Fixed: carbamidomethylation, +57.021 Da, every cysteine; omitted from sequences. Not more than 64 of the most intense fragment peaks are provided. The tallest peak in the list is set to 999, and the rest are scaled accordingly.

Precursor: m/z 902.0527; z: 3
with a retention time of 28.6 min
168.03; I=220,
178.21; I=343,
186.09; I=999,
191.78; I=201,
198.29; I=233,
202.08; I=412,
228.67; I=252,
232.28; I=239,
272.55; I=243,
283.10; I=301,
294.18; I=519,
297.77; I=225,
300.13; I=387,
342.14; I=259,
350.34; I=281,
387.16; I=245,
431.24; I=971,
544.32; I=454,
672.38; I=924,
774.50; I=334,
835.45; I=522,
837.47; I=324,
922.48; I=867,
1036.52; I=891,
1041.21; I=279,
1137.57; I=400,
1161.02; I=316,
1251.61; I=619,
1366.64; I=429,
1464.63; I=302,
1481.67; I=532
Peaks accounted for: y2 at 294.18, y3 at 431.24, y4 at 544.32, y6 at 672.38, y7 at 835.45, y8 at 922.48, y9 at 1036.52, y10 at 1137.57, y11 at 1251.61, y12 at 1366.64, y13 at 1481.67, b2 at 186.09, b3 at 300.13, b4 at 387.16, y13-17 at 1464.63, b3-17 at 283.10, int(NS) at 202.08
Ranked matches:
1. ANNSSTVM[Oxidation]SDAEDDNTNSYGALHFK [confident, 99%]
Theoretical neutral mass: 2703.1355 Da
Mass error: +0.3 ppm
Organism: Flavobacterium johnsoniae
Neutral mass: 2703.136 Da
Cleavage: one end was not made by the enzyme
Residues the ladder does not order: A1-N2, S5-E12, G20-A21, F24-K25

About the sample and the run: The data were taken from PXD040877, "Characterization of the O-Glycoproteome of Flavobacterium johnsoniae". organism=Flavobacterium johnsoniae UW101. Recorded for this sample: strain: UW101; extract: SDS-PAGE gel bands, trypsin digest. Peptides were produced with trypsin as the protease. MS/MS acquired on Orbitrap Fusion Lumos.